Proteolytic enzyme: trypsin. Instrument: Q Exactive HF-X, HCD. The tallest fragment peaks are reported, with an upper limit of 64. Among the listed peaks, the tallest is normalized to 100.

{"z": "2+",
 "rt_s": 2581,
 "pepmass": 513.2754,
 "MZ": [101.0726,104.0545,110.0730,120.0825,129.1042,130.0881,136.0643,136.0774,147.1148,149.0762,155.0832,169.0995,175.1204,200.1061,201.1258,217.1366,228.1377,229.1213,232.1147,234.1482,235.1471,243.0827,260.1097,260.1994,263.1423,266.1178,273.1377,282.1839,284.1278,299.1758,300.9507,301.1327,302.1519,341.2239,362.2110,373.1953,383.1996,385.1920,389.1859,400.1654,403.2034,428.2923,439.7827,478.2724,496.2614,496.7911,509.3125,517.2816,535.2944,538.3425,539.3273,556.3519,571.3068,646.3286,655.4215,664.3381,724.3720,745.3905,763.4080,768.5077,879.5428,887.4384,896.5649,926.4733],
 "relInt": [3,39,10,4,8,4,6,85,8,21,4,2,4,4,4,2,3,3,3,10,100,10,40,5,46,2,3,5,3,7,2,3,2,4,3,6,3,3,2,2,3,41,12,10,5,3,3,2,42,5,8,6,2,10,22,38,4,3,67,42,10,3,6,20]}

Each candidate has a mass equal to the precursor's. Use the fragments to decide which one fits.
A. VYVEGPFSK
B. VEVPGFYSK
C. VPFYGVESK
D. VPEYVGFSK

A

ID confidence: 0.99
Matched peaks:
| m/z | ion |
|---|---|
| 147.1148 | y1 |
| 234.1482 | y2 |
| 478.2724 | y4 |
| 535.2944 | y5 |
| 664.3381 | y6 |
| 763.4080 | y7 |
| 926.4733 | y8 |
| 263.1423 | b2 |
| 362.2110 | b3 |
| 129.1042 | y1-H2O |
| 130.0881 | y1-NH3 |
| 517.2816 | y5-H2O |
| 646.3286 | y6-H2O |
| 745.3905 | y7-H2O |
| 235.1471 | a2 |
| 155.0832 | int(GP) |
| 201.1258 | int(VE-CO) |
| 229.1213 | int(VE) |
| 266.1178 | int(EGP-H2O) |
| 284.1278 | int(EGP) |
| 302.1519 | int(GPF) |
| 383.1996 | int(VEGP) |
| 389.1859 | int(GPFS) |
| 120.0825 | imm F |
| 136.0774 | imm Y |